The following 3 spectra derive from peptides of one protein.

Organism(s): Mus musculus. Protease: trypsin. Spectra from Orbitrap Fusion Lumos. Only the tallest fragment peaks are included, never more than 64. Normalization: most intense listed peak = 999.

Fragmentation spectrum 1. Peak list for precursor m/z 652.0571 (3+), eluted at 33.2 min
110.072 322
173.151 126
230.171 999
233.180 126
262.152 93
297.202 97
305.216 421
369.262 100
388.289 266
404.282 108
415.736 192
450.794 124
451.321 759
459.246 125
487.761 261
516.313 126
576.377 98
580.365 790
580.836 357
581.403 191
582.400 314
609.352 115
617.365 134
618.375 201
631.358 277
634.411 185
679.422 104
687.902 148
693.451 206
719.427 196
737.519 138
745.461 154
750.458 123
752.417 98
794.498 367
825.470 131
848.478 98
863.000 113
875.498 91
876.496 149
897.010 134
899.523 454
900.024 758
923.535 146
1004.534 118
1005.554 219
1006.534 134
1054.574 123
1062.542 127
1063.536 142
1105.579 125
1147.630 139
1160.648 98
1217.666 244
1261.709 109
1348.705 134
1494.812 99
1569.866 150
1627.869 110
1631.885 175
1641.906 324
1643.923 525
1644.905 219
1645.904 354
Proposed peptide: [+304.2071]-K[+304.2071]YMETIEK[+304.2071] 99%
Assignments: 451.321 = y1 +K[+304.2071], 580.365 = y2 +E, 693.451 = y3 +I, 794.498 = y4 +T, 923.535 = y5 +E, 1054.574 = y6 +M, 737.519 = b1 +[+304.2071]-K[+304.2071], 369.262 = b1++, 450.794 = b2++ +Y, 516.313 = b3++ +M, 1160.648 = b4 +E, 580.836 = b4++, 1261.709 = b5 +T, 631.358 = b5++, 687.902 = b6++ +I, 752.417 = b7++ +E, 305.216 = intact tag

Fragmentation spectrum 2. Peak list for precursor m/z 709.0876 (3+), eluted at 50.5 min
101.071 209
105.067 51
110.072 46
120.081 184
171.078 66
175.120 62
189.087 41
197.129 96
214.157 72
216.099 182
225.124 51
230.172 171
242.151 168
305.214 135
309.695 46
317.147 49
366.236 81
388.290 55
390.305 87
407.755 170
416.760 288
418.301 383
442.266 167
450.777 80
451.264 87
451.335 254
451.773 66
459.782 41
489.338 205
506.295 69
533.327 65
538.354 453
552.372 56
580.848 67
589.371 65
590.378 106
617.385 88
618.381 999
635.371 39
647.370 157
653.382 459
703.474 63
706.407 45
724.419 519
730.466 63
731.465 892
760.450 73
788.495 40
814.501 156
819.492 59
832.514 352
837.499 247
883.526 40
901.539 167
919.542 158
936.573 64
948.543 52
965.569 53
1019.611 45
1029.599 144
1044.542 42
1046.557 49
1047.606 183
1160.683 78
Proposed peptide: [+304.2071]-IAELTSQLQLADSK[+304.2071] 99%
Assignments: 538.354 = y2 +SK[+304.2071], 653.382 = y3 +D, 724.419 = y4 +A, 837.499 = y5 +L, 965.569 = y6 +Q, 647.370 = y9++ +SQL, 418.301 = b1 +[+304.2071]-I, 489.338 = b2 +A, 618.381 = b3 +E, 731.465 = b4 +L, 832.514 = b5 +T, 919.542 = b6 +S, 1047.606 = b7 +Q, 1160.683 = b8 +L, 635.371 = y3-H2O, 706.407 = y4-H2O, 819.492 = y5-H2O, 948.543 = y6-NH3, 814.501 = b5-H2O, 901.539 = b6-H2O, 1029.599 = b7-H2O, 390.305 = a1, 703.474 = a4, 1019.611 = a7, 171.078 = int. TS-H2O, 189.087 = int. TS, 214.157 = int. QL-CO, 216.099 = int. SQ, 242.151 = int. QL, 317.147 = int. TSQ, 101.071 = Imm-Q, 305.214 = intact tag

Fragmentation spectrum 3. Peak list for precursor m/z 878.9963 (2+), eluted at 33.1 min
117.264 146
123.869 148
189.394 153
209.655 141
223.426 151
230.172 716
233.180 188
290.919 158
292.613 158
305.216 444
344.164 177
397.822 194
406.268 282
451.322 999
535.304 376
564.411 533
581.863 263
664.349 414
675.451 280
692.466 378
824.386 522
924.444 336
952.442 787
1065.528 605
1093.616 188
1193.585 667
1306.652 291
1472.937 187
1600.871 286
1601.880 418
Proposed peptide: [+304.2071]-TEEC[+57.0215]QLQLK[+304.2071] 99%
Assignments: 451.322 = y1 +K[+304.2071], 564.411 = y2 +L, 692.466 = y3 +Q, 1093.616 = y6 +C[+57.0215]QL, 406.268 = b1 +[+304.2071]-T, 535.304 = b2 +E, 664.349 = b3 +E, 824.386 = b4 +C[+57.0215], 952.442 = b5 +Q, 1065.528 = b6 +L, 1193.585 = b7 +Q, 1306.652 = b8 +L, 924.444 = a5, 305.216 = intact tag

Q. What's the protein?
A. Protein phosphatase 1 regulatory subunit 21 (Ppp1r21, Q3TDD9).

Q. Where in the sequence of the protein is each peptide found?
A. KYMETIEK (164-171), TEECQLQLK (197-205), IAELTSQLQLADSK (675-688).

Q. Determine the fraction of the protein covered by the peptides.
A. Covered: 31 of 780 residues = 4%.